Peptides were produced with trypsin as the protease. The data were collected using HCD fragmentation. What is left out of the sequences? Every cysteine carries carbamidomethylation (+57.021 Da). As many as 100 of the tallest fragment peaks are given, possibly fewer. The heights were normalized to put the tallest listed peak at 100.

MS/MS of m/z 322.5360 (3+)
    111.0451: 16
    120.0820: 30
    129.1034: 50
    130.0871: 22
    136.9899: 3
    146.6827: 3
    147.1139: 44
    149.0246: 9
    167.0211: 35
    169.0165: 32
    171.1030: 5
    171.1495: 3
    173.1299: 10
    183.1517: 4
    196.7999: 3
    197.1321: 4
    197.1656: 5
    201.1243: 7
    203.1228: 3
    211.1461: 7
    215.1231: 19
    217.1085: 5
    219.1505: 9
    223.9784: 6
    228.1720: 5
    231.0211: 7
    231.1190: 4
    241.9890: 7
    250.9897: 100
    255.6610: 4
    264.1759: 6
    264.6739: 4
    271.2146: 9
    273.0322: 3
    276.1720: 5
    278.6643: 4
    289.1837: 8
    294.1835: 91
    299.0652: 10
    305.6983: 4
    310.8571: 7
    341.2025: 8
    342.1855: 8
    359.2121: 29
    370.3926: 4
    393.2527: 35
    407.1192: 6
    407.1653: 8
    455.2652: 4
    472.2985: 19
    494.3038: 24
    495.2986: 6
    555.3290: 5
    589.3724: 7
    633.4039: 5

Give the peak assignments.
294.18  y2
129.10  y1-H2O
147.11  y1
393.25  y3
120.08  imm(F)
359.21  b3
494.30  y4
130.09  y1-NH3
472.30  b4
173.13  int(TV-CO)
341.20  b3-H2O
342.19  b3-NH3
589.37  y5-H2O
211.15  b2-NH3
201.12  int(TV)
276.17  y2-H2O
228.17  b2
171.10  b3-H2O++
231.12  int(VM)
278.66  b5-NH3++
197.13  y3++
203.12  int(VM-CO)

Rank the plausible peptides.
KVMLTVFK
Estimated confidence: very high, 99%

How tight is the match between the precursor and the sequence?
The m/z should be 322.5333 in theory, so the error is +8.5 ppm.